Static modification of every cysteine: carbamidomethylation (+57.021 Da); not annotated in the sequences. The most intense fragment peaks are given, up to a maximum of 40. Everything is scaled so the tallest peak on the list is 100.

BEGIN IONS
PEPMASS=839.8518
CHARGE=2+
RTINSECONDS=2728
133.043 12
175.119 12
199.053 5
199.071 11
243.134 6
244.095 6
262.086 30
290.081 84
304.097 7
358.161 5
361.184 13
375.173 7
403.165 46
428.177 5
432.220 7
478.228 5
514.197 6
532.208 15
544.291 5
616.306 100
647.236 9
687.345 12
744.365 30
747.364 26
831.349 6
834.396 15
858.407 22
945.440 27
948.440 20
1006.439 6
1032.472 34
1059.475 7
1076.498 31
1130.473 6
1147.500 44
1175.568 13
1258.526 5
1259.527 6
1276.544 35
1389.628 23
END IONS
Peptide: CELEDSSNGAPSAGER
Estimated probability: 99%
Chemical formula: C64H103N21O30S
Precursor error: -0.6 ppm
Cleavages seen: 12 of 15
Protein: (E3-independent) E2 ubiquitin-conjugating enzyme (UBE2O, A0A8V1ACU3)
Protein positions: 421-436
Matched peaks: a1 at 133.043, y1 at 175.119, int. EL at 243.134, a2 at 262.086, b2 at 290.081, int. LED at 358.161, y3 at 361.184, a3 at 375.173, b3 at 403.165, y4 at 432.220, b4-18 at 514.197, b4 at 532.208, y6 at 616.306, b5 at 647.236, y7 at 687.345, y8 at 744.365, prec-17(2+) at 831.349, y9 at 858.407, y10 at 945.440, y11 at 1032.472, y12-17 at 1130.473, y12 at 1147.500, y13-18 at 1258.526, y13-18 iso1 at 1259.527, y13 at 1276.544, y14 at 1389.628

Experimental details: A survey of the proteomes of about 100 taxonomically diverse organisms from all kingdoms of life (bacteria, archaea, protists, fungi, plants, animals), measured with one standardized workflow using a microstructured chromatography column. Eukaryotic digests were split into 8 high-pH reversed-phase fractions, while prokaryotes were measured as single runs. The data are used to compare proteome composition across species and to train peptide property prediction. Recorded for this sample: organism: Gallus gallus; fraction: high-pH fraction 7. Enzymatic digestion was performed using trypsin. MS2 spectra: HCD, acquired on Q Exactive.